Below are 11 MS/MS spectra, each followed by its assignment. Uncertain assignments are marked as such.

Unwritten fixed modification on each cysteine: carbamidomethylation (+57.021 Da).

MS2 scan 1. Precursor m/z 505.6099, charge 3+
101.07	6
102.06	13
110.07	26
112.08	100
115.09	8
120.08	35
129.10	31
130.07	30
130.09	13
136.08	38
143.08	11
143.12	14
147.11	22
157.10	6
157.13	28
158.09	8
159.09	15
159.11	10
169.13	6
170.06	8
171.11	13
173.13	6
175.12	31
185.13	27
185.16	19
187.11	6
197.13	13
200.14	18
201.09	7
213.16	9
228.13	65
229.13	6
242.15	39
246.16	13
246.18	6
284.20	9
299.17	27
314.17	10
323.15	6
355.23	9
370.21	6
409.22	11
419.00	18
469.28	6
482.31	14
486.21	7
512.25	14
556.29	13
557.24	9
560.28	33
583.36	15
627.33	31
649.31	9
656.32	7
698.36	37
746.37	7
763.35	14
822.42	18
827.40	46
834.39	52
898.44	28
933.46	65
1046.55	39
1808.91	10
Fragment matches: y8 (933.46) | b2 (228.13) | y7 (834.39) | internal AAV (242.15) | y9 (1046.55) | Y immonium (136.08) | y1-H2O (129.10) | b3 (299.17) | H immonium (110.07) | y1 (147.11) | a2 (200.14) | y6 (763.35) | y4 (512.25) | y1-NH3 (130.09) | internal AVI (284.20) | y5 (649.31) | internal AAVI (355.23) | internal ANHY (486.21) | b4 (370.21) | internal ANH (323.15) | b5 (469.28)
Best candidate: AK[Formyl]AAVIVANHYAMK
Posterior probability: 0.85
Other contenders: nothing close
Monoisotopic mass: 1513.8075 Da
Error: +0.2 ppm
Organism: Trypanosoma brucei
Residues the ladder does not order: A1-K2, Y11-M13

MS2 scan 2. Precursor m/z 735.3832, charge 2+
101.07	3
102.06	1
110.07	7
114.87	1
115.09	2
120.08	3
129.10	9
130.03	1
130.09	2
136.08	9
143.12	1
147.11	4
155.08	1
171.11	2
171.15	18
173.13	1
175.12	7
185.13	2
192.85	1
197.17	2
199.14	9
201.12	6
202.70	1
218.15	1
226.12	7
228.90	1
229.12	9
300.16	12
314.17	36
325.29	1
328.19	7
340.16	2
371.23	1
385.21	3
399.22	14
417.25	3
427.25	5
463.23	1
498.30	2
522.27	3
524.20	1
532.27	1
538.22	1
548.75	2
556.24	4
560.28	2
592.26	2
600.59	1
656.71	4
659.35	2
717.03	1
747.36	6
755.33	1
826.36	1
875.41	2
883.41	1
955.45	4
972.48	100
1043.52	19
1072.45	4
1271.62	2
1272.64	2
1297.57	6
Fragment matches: no assignments
Best candidate: no reliable match

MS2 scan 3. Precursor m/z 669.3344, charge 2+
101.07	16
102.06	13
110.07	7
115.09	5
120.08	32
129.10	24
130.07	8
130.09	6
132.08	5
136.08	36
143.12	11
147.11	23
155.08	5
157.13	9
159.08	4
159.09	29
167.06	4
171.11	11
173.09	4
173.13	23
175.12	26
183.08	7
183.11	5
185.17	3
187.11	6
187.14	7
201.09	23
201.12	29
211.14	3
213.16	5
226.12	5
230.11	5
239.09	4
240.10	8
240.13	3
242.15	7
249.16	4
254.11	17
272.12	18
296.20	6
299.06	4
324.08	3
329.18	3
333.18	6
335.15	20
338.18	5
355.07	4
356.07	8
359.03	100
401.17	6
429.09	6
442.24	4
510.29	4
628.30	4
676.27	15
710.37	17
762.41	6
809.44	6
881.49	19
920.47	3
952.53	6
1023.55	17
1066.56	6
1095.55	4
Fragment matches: Y immonium (136.08) | y1-H2O (129.10) | b2 (201.09) | y1 (147.11) | b3 (272.12) | b3-H2O (254.11) | y6 (710.37) | Q immonium (101.07) | E immonium (102.06) | b2-H2O (183.08) | y7 (809.44) | b4 (401.17) | y9 (1066.56) | y1-NH3 (130.09) | y4 (510.29) | a2 (173.09) | y8-NH3 (920.47)
Best candidate: [Formyl]-ATAEQVAEYTVK
Posterior probability: 0.70
Other contenders: AT[Formyl]AEQVAEYTVK (prob. 0.15)
Positional isomers that this scan does not fully resolve.
Organism: Trypanosoma brucei

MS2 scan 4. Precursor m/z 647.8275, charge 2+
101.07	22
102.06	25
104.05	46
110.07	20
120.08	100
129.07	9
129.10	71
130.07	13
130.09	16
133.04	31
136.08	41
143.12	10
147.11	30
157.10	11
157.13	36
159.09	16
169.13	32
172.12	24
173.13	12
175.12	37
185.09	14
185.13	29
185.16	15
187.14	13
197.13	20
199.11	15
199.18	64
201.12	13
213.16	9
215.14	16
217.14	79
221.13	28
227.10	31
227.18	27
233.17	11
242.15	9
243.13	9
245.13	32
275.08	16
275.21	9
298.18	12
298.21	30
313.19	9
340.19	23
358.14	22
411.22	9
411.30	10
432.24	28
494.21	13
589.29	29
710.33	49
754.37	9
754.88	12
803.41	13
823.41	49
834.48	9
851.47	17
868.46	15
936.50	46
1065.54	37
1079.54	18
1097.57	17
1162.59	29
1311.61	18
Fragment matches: y5 (710.33) | y6 (823.41) | M immonium (104.05) | y7 (936.50) | Y immonium (136.08) | y1 (175.12) | y8 (1065.54) | y9 (1162.59) | y3 (432.24) | E immonium (102.06) | internal PEL (340.19) | b3 (358.14) | W immonium (159.09)
Best candidate: MPELIYDAWR at M+1
Posterior probability: 0.90
Other contenders: nothing close
Monoisotopic mass: 1292.6223 Da
Organism: Trypanosoma brucei
Residues the ladder does not order: Y6-D7, A8-W9

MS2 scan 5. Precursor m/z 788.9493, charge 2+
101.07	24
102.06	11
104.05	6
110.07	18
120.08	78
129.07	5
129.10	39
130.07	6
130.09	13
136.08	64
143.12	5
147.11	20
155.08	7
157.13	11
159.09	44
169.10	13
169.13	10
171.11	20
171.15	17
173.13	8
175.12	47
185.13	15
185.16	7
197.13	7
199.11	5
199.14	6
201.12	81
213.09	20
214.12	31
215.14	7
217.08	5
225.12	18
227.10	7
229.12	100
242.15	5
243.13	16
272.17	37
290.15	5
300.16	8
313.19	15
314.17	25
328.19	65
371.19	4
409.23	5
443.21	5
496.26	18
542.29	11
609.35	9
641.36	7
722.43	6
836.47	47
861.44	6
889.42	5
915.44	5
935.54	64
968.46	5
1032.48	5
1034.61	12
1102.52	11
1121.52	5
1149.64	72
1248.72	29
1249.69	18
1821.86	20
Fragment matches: b2 (229.12) | a2 (201.12) | y10 (1149.64) | b3 (328.19) | y8 (935.54) | y7 (836.47) | y1 (175.12) | y2 (272.17) | internal VN (214.12) | y11 (1248.72) | internal VVD (314.17) | H immonium (110.07) | y4 (496.26) | internal VV-CO (171.15) | internal VVN (313.19) | y9 (1034.61) | b5 (542.29) | y5 (609.35) | b6 (641.36) | y6 (722.43) | internal VV (199.14) | y3 (409.23)
Best candidate: DLVVDVVNLLSHPR at M+1
Posterior probability: 0.99
Other contenders: nothing close
Monoisotopic mass: 1574.8780 Da
Organism: Trypanosoma brucei
Residues the ladder does not order: D1-L2

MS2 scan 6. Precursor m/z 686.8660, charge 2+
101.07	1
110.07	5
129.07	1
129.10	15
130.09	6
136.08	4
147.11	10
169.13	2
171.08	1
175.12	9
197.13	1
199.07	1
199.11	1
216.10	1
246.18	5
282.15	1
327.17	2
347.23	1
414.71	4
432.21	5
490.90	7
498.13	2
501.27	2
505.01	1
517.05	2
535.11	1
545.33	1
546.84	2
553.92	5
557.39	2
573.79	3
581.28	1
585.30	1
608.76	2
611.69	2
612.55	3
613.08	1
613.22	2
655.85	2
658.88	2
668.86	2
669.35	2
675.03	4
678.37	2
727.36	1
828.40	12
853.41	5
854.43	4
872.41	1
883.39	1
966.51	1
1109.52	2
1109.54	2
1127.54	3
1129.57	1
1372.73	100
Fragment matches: precursor (1372.73) | y1-H2O (129.10) | b7 (828.40) | y1 (147.11) | y1-NH3 (130.09) | y2 (246.18) | b7^2 (414.71) | b10-H2O (1109.54) | b6 (727.36) | y3 (347.23) | y5 (545.33)
Best candidate: RPE[Methyl]ACVTPTTVK
Posterior probability: 0.25
Other contenders: R[Methyl]PEACVTPTTVK (prob. 0.10)
Positional isomers that this scan does not fully resolve.

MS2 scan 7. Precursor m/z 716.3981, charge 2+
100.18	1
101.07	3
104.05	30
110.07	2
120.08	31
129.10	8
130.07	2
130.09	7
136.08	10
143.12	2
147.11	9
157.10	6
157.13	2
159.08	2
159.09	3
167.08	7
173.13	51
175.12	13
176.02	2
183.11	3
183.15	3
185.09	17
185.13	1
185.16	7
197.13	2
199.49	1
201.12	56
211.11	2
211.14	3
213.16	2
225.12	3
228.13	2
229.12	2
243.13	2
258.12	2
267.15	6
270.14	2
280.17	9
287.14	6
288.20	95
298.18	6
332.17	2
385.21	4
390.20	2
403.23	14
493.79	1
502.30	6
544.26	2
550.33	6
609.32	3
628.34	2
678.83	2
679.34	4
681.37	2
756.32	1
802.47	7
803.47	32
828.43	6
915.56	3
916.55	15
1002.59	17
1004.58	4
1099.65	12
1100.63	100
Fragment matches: y10 (1100.63) | y2 (288.20) | b2 (201.12) | a2 (173.13) | y7 (803.47) | M immonium (104.05) | internal PS (185.09) | y8 (916.55) | y3 (403.23) | y1 (175.12) | internal PSL-H2O (280.17) | internal LV-CO (185.16) | internal PS-H2O (167.08) | internal PSL (298.18) | y4 (502.30) | internal PS-CO (157.10) | internal PSLS (385.21) | b2-H2O (183.11) | b3 (332.17) | internal LV (213.16) | internal N[Deamidated]L (229.12)
Best candidate: SLMPSLSTLVN[Deamidated]LR
Posterior probability: 0.99
Other contenders: nothing close
Monoisotopic mass: 1430.7803 Da
Error: +0.9 ppm
Organism: Trypanosoma brucei
Residues the ladder does not order: S1-L2, P4-S5, S7-L9

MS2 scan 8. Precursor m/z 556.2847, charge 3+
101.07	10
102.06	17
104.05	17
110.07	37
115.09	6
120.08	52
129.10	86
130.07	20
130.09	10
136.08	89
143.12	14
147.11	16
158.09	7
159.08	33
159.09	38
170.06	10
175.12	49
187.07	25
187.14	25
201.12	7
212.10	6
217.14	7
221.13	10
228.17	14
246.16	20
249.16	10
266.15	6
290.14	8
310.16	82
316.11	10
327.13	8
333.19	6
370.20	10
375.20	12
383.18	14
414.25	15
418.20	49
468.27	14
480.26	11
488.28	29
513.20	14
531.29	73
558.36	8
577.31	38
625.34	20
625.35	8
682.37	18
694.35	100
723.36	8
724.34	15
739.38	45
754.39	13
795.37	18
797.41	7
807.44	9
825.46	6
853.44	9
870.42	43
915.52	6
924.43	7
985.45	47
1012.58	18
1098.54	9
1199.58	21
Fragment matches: y1 (175.12) | y9 (985.45) | y7 (739.38) | y8 (870.42) | H immonium (110.07) | y4 (488.28) | y11 (1199.58) | y5 (625.34) | y2 (246.16) | y6 (682.37) | E immonium (102.06) | M immonium (104.05) | b2 (468.27) | y3 (375.20) | y7^2 (370.20) | y10 (1098.54) | y1-NH3 (158.09) | b4-NH3^2 (333.19)
Best candidate: LK[Biotin]TIDMGGHLEAR
Posterior probability: 0.90
Other contenders: nothing close
Monoisotopic mass: 1665.8331 Da
Error: -0.5 ppm
Organism: Trypanosoma brucei
Residues the ladder does not order: L1-K2

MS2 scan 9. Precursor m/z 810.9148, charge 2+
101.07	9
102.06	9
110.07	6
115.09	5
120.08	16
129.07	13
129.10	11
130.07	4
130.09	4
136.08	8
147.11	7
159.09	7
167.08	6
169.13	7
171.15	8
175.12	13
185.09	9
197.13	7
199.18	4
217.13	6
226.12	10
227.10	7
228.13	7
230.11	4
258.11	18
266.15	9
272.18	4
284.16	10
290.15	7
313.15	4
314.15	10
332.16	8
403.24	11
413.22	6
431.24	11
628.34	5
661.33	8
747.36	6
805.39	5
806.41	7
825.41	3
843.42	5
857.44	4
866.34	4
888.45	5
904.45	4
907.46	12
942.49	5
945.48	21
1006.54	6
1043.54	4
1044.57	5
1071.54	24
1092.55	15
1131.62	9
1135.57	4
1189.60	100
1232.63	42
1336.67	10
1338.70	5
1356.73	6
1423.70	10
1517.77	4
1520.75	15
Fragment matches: b12 (1189.60) | y10 (945.48) | F immonium (120.08) | y15 (1520.75) | y11 (1092.55) | y1 (175.12) | b3 (284.16) | y14 (1423.70) | internal PSF-H2O (314.15) | y13 (1336.67) | E immonium (102.06) | Q immonium (101.07) | internal PS (185.09) | b3-H2O (266.15) | internal PSF (332.16) | y6 (661.33) | b2 (197.13) | a2 (169.13) | internal GGI (228.13) | internal PS-H2O (167.08) | b4-H2O (413.22) | y9 (888.45)
Best candidate: VPSFPFGGGITEGQAR at M+1
Posterior probability: 0.99
Other contenders: nothing close
Monoisotopic mass: 1618.8104 Da
Organism: Trypanosoma brucei
Residues the ladder does not order: F4-P5, G8-I10, T11-E12, G13-A15

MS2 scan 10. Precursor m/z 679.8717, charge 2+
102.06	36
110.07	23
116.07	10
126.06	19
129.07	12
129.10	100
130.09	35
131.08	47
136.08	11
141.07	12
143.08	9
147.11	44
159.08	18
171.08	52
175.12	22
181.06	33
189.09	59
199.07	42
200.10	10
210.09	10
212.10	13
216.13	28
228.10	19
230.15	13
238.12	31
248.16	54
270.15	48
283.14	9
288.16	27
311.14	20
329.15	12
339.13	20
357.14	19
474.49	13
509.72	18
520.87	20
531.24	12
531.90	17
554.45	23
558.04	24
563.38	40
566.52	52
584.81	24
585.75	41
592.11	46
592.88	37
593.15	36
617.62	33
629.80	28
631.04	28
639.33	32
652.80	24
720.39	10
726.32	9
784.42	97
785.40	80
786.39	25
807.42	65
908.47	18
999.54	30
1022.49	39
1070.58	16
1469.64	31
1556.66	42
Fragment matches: y1-H2O (129.10) | y7 (784.42) | b2 (189.09) | b2-H2O (171.08) | b3-H2O (270.15) | y1 (147.11) | y1-NH3 (130.09) | y9 (999.54) | b3 (288.16) | y10 (1070.58)
Best candidate: STVASKPSPDQLK at M+1
Posterior probability: 0.85
Other contenders: nothing close
Monoisotopic mass: 1356.7249 Da
Organism: Trypanosoma brucei
Residues the ladder does not order: S1-T2, S5-K6, P7-L12

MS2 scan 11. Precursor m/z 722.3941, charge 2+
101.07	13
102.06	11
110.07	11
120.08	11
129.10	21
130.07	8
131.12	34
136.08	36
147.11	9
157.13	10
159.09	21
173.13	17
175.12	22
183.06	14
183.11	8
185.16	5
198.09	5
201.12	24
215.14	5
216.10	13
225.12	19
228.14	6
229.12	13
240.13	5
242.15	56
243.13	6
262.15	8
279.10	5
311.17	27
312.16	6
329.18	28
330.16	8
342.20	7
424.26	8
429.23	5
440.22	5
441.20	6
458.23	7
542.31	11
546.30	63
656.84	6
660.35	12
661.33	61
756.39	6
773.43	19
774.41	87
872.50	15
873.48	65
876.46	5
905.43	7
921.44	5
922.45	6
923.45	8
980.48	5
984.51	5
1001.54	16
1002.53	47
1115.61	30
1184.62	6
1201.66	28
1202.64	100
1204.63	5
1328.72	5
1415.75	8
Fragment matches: y11 (1202.64) | y7 (774.41) | y8 (873.48) | y5 (546.30) | y6 (661.33) | b2 (242.15) | y9 (1002.53) | y10 (1115.61) | b3 (329.18) | b3-H2O (311.17) | internal SL (201.12) | y1 (175.12) | b2-NH3 (225.12) | internal SL-CO (173.13) | internal EV (229.12) | Q immonium (101.07) | internal QS (216.10) | E immonium (102.06) | y2 (262.15) | b4-H2O (424.26) | internal SL-H2O (183.11) | internal QSLE (458.23) | internal LEV (342.20) | b3-NH3 (312.16) | internal NI (228.14) | y12-H2O^2 (656.84) | y11-H2O (1184.62) | internal LE (243.13) | y7-H2O (756.39) | internal SLEV (429.23) | internal LE-CO (215.14) | y9-H2O (984.51) | internal QS-H2O (198.09)
Best candidate: IQSLEVLN[Deamidated]GNISR
Posterior probability: 0.98
Other contenders: nothing close
Monoisotopic mass: 1442.7729 Da
Error: +0.5 ppm
Organism: Trypanosoma brucei
Residues the ladder does not order: I1-Q2, G9-I11

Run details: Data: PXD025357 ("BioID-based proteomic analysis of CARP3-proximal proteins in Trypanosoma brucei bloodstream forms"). The sample is from Trypanosoma brucei. Digested with trypsin. MS/MS acquired on Q Exactive. Fragment peaks have been charge-reduced to 1+ wherever their charge could be determined.